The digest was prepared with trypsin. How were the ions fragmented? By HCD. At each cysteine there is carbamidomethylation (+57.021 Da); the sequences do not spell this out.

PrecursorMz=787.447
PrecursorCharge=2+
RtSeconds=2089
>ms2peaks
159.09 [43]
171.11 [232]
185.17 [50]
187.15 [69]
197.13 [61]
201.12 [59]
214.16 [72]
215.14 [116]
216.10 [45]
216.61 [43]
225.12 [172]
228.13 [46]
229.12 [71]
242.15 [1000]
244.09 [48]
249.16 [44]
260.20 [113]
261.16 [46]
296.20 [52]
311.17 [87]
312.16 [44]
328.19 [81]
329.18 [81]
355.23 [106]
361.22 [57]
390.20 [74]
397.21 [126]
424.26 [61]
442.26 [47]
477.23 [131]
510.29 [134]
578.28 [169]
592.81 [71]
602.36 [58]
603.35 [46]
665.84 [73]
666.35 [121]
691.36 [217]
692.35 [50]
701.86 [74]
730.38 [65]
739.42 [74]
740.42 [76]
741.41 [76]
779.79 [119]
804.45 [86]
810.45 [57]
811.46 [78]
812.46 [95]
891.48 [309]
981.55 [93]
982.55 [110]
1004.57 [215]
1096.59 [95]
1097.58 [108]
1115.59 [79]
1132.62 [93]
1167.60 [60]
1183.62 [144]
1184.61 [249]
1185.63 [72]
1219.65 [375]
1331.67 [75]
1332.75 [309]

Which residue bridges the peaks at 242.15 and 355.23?
gap=113.08; residue=leucine or isoleucine (L/I); residue mass=113.08

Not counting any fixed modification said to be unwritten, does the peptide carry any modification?
No, none to report.

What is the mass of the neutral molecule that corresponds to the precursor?
In daltons, 1572.879, from (m/z − 1.00728) × 2.

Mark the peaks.
390.20 [y3], 477.23 [y4], 578.28 [y5], 691.36 [y6], 804.45 [y7], 891.48 [y8], 1004.57 [y9], 1132.62 [y10], 1219.65 [y11], 1332.75 [y12], 242.15 [b2], 355.23 [b3], 442.26 [b4], 1115.59 [y10-NH3], 225.12 [b2-NH3], 424.26 [b4-H2O], 214.16 [a2], 187.15 [internal LT-CO], 197.13 [internal LT-H2O], 201.12 [internal IS], 215.14 [internal LT], 216.10 [internal SQ], 244.09 [internal NE], 311.17 [internal QIS-H2O], 329.18 [internal QIS]

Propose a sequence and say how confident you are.
LQISQLSILTSNEK
Assignment confidence: confident
Lower-ranked matches: none close

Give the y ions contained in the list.
y3, y4, y5, y6, y7, y8, y9, y10, y11 and y12.